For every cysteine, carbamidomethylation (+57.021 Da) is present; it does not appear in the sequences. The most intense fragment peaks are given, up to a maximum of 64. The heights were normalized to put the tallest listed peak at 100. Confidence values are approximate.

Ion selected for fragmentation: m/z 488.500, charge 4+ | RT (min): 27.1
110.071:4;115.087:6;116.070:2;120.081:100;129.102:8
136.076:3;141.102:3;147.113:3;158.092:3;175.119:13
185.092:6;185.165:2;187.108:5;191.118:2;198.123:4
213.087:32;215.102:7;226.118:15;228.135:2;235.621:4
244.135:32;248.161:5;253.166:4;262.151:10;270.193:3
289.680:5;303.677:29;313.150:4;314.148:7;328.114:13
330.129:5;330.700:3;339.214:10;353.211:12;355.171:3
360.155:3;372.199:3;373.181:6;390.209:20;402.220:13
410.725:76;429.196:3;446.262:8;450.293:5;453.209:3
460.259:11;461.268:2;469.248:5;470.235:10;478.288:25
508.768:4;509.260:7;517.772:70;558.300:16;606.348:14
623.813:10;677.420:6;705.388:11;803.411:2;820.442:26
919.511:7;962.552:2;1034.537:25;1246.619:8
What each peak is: 110.071 imm. H | 120.081 imm. F | 158.092 y1-NH3 | 175.119 y1 | 185.092 int(DP-CO) | 187.108 int(VD-CO) | 198.123 int(PQ-CO) | 213.087 int(DP) | 215.102 int(VD) | 226.118 int(PQ) | 228.135 int(QV) | 235.621 y4-NH3^2+ | 244.135 y4^2+ | 253.166 b2-NH3 | 262.151 y2 | 270.193 b2 | 303.677 b5^2+ | 313.150 int(PQS) | 328.114 int(DPD) | 330.129 int(DVD) | 353.211 b6^2+ | 360.155 int(PDF) | 372.199 y3-H2O | 373.181 y3-NH3 | 390.209 y3 | 410.725 b7^2+ | 429.196 int(VDVD) | 450.293 a4 | 460.259 b8^2+ | 469.248 y4-H2O | 470.235 y4-NH3 | 478.288 b4 | 508.768 b9-H2O^2+ | 509.260 b9-NH3^2+ | 517.772 b9^2+ | 558.300 y5 | 606.348 b5 | 623.813 b11^2+ | 803.411 b7-NH3 | 820.442 b7 | 919.511 b8 | 1034.537 b9 | 1246.619 b11
Sequence: LRAHQVDVDPDFAPQSR
How sure: very high, 99%
Runners-up: -
Elemental formula: C84H131N27O27
Calculated mass: 1949.9708 Da
Intensity explained: 86%
Bonds covered: 13 of 16
Observed mass: 1949.971 Da
Residues whose order the peaks leave open: L1-R2, A3-H4, P10-D11

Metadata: Experimental condition: run type: standard. Fragmentation mode: HCD. Origin: chemical peptide synthesis.